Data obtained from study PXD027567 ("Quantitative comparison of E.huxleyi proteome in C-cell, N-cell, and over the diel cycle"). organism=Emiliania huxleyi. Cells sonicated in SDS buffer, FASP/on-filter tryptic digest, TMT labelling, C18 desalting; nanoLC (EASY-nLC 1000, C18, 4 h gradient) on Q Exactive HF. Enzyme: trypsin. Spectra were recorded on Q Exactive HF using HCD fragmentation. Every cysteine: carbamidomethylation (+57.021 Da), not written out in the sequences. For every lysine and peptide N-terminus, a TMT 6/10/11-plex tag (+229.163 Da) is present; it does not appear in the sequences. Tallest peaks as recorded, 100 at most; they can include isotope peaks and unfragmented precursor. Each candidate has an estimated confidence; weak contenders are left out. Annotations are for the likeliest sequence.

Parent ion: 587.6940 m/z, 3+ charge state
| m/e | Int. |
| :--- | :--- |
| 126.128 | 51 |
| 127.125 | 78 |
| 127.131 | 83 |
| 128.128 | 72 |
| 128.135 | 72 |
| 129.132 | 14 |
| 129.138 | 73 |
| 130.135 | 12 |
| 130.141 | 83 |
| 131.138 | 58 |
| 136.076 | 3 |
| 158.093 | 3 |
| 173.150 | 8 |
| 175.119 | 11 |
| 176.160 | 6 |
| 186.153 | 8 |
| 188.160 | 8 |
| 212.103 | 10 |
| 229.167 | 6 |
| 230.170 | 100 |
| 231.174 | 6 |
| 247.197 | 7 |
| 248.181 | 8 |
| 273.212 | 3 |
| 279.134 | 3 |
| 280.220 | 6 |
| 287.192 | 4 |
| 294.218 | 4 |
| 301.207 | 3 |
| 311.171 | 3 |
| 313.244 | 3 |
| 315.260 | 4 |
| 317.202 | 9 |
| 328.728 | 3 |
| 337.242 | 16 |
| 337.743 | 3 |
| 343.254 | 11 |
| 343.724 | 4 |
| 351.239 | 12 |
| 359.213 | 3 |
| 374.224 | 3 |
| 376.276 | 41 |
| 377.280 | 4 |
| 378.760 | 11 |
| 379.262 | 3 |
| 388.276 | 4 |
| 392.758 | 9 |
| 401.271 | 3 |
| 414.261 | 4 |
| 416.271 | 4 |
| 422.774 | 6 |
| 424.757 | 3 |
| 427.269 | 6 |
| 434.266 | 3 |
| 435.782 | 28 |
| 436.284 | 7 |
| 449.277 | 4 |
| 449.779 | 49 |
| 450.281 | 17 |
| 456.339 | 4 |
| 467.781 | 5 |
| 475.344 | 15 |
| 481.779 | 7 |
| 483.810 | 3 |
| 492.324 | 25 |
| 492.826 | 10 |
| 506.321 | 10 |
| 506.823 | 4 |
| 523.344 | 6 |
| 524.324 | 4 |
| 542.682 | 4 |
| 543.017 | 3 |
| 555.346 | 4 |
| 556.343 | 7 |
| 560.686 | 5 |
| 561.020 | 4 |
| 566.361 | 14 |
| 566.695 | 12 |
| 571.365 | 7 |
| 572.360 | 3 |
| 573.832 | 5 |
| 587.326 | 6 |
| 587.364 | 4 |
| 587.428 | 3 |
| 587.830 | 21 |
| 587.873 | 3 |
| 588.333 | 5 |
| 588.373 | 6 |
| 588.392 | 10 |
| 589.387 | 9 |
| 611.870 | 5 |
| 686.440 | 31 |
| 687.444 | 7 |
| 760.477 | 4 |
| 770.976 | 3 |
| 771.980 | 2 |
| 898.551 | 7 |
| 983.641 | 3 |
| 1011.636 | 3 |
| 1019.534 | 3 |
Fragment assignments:
376.28: y1 +K
475.34: y2 +V
589.39: y3 +N
686.44: y4 +P
343.72: y4++
294.22: b1++ +K
351.24: b2++ +N
424.76: b3++ +M[Oxidation]
481.78: b4++ +N
572.36: y3-NH3
898.55: b4-CH4SO
1011.64: b5-CH4SO
566.36: precursor-CH4SO+++
230.17: tag ion
126.13: reporter ion
127.13: reporter ion
127.13: reporter ion
128.13: reporter ion
128.14: reporter ion
129.13: reporter ion
129.14: reporter ion
130.14: reporter ion
130.14: reporter ion
131.14: reporter ion
231.17: tag ion isotope
377.28: y1 isotope
566.70: precursor-CH4SO+++ isotope
687.44: y4 isotope
Peptide: KNM[Oxidation]NLPNVK, 99%
PTMs: oxidation on M3; Mass error: +0.8 ppm; Intensity explained: 64%; Backbone bonds with an ion: 8 of 8; Neutral mass: 1760.060 Da; Order taken from the database: none